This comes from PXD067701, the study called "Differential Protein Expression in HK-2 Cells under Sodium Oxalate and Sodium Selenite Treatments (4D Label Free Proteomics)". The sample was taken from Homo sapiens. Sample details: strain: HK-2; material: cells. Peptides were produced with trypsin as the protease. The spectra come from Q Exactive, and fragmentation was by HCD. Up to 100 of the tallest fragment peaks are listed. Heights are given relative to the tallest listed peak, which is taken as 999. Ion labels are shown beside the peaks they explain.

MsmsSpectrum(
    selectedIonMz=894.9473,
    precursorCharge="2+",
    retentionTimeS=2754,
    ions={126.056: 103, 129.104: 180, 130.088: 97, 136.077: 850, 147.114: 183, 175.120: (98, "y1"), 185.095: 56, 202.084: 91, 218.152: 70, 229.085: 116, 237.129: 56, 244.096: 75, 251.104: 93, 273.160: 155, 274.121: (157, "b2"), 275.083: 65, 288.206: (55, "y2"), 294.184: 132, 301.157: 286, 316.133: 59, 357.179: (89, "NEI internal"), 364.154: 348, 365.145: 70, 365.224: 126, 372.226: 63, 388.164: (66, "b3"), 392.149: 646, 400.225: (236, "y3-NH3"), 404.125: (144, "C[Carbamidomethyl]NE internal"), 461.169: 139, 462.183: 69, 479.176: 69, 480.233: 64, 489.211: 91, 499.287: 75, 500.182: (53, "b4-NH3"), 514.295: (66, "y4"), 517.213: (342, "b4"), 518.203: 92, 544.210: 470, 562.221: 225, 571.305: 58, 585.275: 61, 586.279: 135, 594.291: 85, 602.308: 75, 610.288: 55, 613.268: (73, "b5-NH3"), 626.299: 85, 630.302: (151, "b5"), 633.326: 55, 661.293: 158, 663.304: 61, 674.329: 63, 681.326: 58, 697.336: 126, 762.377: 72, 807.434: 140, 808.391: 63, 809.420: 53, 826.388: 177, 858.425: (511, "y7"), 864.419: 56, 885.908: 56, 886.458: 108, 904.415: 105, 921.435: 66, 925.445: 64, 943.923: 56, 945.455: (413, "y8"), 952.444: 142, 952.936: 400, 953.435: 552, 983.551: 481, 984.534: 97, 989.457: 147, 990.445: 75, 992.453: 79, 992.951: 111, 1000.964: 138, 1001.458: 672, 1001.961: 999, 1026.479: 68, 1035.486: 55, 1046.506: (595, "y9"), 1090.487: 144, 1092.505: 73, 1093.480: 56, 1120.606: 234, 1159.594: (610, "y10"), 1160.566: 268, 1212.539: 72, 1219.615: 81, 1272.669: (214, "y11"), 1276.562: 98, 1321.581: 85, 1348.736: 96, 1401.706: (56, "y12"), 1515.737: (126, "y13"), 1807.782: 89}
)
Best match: IC[Carbamidomethyl]NEILTSPC[Carbamidomethyl]SPEIR 0.99
Calculated mass: 1787.8546 Da | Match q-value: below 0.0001 | Source protein: Condensin complex subunit 3 (NCAPG, Q9BPX3) | Location: 834-848 | Observed mass: 1787.880 Da